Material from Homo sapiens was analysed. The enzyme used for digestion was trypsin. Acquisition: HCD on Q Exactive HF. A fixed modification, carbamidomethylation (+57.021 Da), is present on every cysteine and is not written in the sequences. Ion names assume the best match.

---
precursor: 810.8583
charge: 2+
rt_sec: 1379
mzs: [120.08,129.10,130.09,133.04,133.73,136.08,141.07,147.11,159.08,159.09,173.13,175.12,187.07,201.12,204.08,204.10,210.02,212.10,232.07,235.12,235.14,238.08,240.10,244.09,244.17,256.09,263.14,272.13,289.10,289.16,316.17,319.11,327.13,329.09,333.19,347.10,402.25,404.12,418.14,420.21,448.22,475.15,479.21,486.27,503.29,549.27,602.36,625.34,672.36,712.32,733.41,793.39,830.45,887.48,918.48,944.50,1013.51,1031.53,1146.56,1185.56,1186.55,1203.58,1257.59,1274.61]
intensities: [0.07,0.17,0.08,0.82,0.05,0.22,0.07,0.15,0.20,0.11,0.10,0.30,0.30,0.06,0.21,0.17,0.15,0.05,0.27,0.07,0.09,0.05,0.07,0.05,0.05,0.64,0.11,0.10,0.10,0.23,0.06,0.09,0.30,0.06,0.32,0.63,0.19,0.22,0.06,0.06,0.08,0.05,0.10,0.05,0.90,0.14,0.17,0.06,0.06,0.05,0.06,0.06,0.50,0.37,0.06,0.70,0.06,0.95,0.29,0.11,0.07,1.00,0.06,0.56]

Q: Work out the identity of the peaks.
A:
* 133.04 = imm C(cam)
* 159.08 = a2
* 173.13 = internal VT-CO
* 175.12 = y1
* 187.07 = b2
* 201.12 = internal VT
* 204.08 = internal AC-CO
* 212.10 = internal GGP
* 232.07 = internal AC
* 244.09 = internal AGD
* 272.13 = y2-NH3
* 289.10 = internal CAG
* 289.16 = y2
* 319.11 = a3
* 329.09 = b3-H2O
* 347.10 = b3
* 402.25 = y3
* 404.12 = internal CAGD
* 418.14 = b4
* 486.27 = y4-NH3
* 503.29 = y4
* 602.36 = y5
* 733.41 = y6
* 830.45 = y7
* 887.48 = y8
* 944.50 = y9
* 1013.51 = y10-H2O
* 1031.53 = y10
* 1146.56 = y11
* 1185.56 = y12-H2O
* 1186.55 = y12-NH3
* 1203.58 = y12
* 1257.59 = y13-NH3
* 1274.61 = y13

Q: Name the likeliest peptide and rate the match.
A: DACAGDSGGPMVTLNR - secure

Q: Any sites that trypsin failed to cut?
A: None were missed.